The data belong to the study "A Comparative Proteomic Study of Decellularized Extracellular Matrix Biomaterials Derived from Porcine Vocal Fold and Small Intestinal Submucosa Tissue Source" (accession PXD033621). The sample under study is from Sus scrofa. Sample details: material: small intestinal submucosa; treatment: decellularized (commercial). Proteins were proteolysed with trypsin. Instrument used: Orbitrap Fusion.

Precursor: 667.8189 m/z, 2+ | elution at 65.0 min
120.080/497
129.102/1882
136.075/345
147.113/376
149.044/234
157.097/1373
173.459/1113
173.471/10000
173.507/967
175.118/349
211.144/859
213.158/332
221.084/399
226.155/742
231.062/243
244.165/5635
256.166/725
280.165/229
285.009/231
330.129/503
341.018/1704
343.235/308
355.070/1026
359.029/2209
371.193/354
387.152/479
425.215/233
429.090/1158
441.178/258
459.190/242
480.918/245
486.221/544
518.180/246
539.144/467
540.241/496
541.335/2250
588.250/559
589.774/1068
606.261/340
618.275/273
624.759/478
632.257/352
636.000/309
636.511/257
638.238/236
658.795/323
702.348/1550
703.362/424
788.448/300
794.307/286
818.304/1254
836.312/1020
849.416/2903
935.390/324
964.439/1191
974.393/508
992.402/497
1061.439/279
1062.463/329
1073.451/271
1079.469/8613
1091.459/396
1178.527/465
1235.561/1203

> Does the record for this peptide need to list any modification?
Yes (deamidation on N4 and carboxymethylation on C7).

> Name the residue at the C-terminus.
Lysine, written K.

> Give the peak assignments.
147.113 -> y1 +K, 244.165 -> y2 +P, 343.235 -> y3 +V, 541.335 -> y5 +PT, 702.348 -> y6 +C(cm), 849.416 -> y7 +F, 425.215 -> y7^2+, 964.439 -> y8 +D, 1079.469 -> y9 +N(deam), 540.241 -> y9^2+, 1178.527 -> y10 +V, 589.774 -> y10^2+, 1235.561 -> y11 +G, 157.097 -> b2 +VG, 256.166 -> b3 +V, 371.193 -> b4 +N(deam), 486.221 -> b5 +D, 794.307 -> b7 +FC(cm), 992.402 -> b9 +PT, 1091.459 -> b10 +V, 226.155 -> y2-H2O, 974.393 -> b9-H2O, 1073.451 -> b10-H2O, 129.102 -> a2, 231.062 -> int N(deam)D, 330.129 -> int VN(deam)D, 387.152 -> int GVN(deam)D, 459.190 -> int C(cm)PTV, 539.144 -> int N(deam)DFC(cm), 120.080 -> imm(F)

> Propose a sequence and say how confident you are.
VGVN(deam)DFC(cm)PTVPK
Certainty: 99%

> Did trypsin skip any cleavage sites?
No missed sites.